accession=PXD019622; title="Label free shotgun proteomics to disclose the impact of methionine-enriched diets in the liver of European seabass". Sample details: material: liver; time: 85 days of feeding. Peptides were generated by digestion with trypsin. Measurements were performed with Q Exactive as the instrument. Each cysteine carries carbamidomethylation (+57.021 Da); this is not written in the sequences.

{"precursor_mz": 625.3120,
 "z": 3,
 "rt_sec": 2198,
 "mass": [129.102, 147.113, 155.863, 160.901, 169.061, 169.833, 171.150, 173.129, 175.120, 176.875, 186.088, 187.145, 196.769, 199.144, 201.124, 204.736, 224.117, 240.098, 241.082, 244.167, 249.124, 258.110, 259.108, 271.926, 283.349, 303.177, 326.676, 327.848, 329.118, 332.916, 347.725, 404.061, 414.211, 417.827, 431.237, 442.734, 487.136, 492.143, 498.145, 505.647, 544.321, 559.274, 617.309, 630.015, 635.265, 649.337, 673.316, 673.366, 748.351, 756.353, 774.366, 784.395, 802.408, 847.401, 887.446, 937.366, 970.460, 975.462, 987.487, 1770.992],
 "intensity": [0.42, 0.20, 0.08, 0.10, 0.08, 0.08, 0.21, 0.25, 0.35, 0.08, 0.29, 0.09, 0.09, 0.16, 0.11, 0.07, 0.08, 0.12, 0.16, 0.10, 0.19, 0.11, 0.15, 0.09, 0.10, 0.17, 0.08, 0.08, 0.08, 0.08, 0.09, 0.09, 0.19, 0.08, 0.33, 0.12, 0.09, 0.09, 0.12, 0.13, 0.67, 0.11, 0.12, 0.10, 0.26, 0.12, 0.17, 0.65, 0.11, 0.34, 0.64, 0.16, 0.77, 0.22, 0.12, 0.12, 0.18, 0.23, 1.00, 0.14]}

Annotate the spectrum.
- y1, 175.120
- y2, 303.177
- y3, 431.237
- y4, 544.321
- y5, 673.366
- y6, 802.408
- y8, 987.487
- b5, 559.274
- b6, 673.316
- b7, 774.366
- b8, 887.446
- y3-NH3, 414.211
- y6-H2O, 784.395
- y8-NH3, 970.460
- b7-H2O, 756.353
- internal-LS-CO, 173.129
- internal-GQ, 186.088
- internal-LS, 201.124
- internal-QE-H2O, 240.098
- internal-QE, 258.110

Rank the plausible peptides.
* KLSDDNTIGQEEIQQR - 99%

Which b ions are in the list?
b5, b6, b7 and b8.

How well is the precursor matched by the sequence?
A theoretical m/z of 625.3132 puts the error at -1.9 ppm.

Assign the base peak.
The signal at m/z 987.487 corresponds to y8, namely the last 8 residues (GQEEIQQR), charge 1+.